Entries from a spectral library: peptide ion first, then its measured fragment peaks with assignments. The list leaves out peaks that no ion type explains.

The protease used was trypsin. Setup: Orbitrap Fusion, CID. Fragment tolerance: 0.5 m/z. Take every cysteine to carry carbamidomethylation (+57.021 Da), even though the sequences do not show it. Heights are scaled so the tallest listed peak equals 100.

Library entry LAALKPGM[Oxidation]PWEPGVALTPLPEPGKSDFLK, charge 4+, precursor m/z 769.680
256.1	5	b3
369.3	6	b4
497.3	6	b5
541.4	5	b10++
606.1	18	b11++
623.0	92	y18+++
664.4	12	y12++
715.2	17	y13++
798.4	10	b8
799.5	5	b8 M+1
807.0	10	y15++
860.9	21	y24+++
891.5	6	y8
933.8	100	y18++
964.9	31	y27+++
998.3	14	y19++
1081.6	5	b10
1139.9	4	y21++
1210.6	14	b11
1211.6	13	b11 M+1
Confidence: almost certain